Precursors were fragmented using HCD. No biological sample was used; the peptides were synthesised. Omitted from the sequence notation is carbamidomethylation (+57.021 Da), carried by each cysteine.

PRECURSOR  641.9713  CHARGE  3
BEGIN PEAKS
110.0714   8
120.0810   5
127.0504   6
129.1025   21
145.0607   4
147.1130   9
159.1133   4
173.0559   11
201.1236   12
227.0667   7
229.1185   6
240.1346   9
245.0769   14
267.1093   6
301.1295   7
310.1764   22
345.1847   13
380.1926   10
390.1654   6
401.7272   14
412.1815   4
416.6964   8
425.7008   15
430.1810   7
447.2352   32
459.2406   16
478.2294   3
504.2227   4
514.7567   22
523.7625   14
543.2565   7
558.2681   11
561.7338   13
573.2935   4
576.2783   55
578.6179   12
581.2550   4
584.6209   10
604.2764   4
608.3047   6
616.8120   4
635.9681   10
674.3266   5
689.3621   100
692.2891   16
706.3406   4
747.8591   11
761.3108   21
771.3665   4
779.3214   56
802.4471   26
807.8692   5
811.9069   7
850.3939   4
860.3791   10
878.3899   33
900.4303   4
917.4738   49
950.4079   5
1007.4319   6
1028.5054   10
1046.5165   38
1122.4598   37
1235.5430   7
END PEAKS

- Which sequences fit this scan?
  GDEKFDSVEDIIEHYK - 0.99

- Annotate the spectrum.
  147.11 (y1); 310.18 (y2); 447.24 (y3); 576.28 (y4); 689.36 (y5); 345.18 (y5²⁺); 802.45 (y6); 401.73 (y6²⁺); 917.47 (y7); 459.24 (y7²⁺); 1046.52 (y8); 523.76 (y8²⁺); 573.29 (y9²⁺); 616.81 (y10²⁺); 674.33 (y11²⁺); 747.86 (y12²⁺); 811.91 (y13²⁺); 584.62 (y14³⁺); 173.06 (b2); 692.29 (b6); 779.32 (b7); 390.17 (b7²⁺); 878.39 (b8); 1007.43 (b9); 504.22 (b9²⁺); 1122.46 (b10); 561.73 (b10²⁺); 1235.54 (b11); 807.87 (b14²⁺); 129.10 (y1-H2O); 558.27 (y4-H2O); 1028.51 (y8-H2O); 514.76 (y8-H2O²⁺); 608.30 (y10-NH3²⁺); 412.18 (b4-H2O); 761.31 (b7-H2O); 860.38 (b8-H2O); 145.06 (a2); 850.39 (a8); 635.97 (precursor-H2O³⁺); 201.12 (internal VE-CO); 227.07 (internal DE-H2O); 229.12 (internal VE); 245.08 (internal DE); 267.11 (internal EH); 301.13 (internal HY); 380.19 (internal IEH); 478.23 (internal KFDS); 543.26 (internal IEHY); 110.07 (imm H); 120.08 (imm F)